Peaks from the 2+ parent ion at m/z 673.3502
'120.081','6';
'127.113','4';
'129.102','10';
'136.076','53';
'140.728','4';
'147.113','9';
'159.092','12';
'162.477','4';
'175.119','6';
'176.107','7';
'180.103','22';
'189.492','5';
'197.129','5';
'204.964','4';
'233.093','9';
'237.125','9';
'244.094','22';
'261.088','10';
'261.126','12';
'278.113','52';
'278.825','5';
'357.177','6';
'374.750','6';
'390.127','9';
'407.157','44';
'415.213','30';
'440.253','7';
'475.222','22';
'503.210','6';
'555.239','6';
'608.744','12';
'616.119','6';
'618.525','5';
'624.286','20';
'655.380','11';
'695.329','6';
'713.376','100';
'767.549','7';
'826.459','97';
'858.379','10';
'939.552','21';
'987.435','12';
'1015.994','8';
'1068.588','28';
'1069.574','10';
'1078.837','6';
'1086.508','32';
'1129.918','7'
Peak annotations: 713.376: y6 | 826.459: y7 | 136.076: imm. Y | 278.113: b2 | 407.157: b3 | 415.213: y3 | 1068.588: y9 | 244.094: int(NE) | 939.552: y8 | 261.126: y2-NH3 | 129.102: y1-H2O | 261.088: b2-NH3 | 390.127: b3-NH3 | 147.113: y1 | 503.210: b4-NH3 | 357.177: int(NEL)
Best candidate: YNELIGLQHMK 99%
Chemical formula: C60H96N16O17S; Share of listed intensity explained: 63%; Backbone bonds with an ion: 6 of 10; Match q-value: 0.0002; Neutral mass: 1344.686 Da; Order not fixed by the main ion series: Y1-N2, G6-Q8, H9-M10

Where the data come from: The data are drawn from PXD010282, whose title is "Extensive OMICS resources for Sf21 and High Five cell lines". The study covers Spodoptera frugiperda and Trichoplusia ni. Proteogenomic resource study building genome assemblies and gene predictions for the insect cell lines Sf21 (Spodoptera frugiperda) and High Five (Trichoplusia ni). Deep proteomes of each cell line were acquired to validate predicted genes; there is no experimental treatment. enzyme=trypsin. Note that fragments of known charge are reported as if singly charged.